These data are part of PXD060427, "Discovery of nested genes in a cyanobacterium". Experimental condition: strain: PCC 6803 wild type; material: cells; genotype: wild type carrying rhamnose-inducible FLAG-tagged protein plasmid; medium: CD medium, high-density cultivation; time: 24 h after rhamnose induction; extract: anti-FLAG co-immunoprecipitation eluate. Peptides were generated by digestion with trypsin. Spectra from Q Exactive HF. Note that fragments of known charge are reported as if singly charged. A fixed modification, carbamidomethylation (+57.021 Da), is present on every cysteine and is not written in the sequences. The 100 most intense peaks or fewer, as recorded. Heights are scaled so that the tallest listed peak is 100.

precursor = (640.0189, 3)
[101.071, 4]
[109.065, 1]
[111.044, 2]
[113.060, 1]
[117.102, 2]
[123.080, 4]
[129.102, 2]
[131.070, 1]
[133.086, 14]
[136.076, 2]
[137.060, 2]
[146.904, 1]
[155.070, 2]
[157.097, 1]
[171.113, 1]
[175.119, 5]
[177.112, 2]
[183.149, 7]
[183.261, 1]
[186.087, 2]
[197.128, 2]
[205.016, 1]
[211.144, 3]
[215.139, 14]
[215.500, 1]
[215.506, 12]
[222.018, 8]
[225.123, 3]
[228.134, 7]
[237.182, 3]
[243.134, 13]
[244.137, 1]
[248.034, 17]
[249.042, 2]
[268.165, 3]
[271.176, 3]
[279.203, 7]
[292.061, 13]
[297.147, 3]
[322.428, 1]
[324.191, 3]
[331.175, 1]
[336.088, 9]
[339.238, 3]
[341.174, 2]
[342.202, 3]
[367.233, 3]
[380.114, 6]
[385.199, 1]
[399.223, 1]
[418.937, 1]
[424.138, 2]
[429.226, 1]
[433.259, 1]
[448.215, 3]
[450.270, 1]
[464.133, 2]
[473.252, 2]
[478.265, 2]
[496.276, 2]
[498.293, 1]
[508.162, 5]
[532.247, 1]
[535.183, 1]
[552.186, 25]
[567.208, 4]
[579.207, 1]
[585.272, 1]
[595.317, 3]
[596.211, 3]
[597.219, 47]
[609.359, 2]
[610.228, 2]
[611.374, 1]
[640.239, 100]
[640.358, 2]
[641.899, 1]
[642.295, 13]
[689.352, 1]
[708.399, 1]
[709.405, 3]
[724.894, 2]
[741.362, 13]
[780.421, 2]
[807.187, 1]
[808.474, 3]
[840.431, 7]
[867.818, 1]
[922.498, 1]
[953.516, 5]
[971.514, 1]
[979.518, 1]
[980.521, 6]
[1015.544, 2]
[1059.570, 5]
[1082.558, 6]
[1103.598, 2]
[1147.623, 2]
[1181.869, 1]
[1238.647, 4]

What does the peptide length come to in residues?
Peptide length = 18 residues.

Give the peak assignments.
m/z 175.119: y1+
m/z 448.215: y4+
m/z 585.272: y5+
m/z 642.295: y6+
m/z 741.362: y7+
m/z 840.431: y8+
m/z 953.516: y9+
m/z 1082.558: y10+
m/z 1238.647: y12+
m/z 724.894: y14++
m/z 243.134: b2+
m/z 342.202: b3+
m/z 225.123: b2-H2O+
m/z 324.191: b3-H2O+
m/z 215.139: a2+
m/z 268.165: internal PLG
m/z 367.233: internal PLGV
m/z 399.223: internal LGVE
m/z 496.276: internal PLGVE
m/z 609.359: internal PLGVEL
m/z 101.071: imm Q
m/z 244.137: b2+ 13C

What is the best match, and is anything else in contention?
{"ELVQPLGVELVVGHTGDR": "99%"}

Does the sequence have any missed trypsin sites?
No site was missed.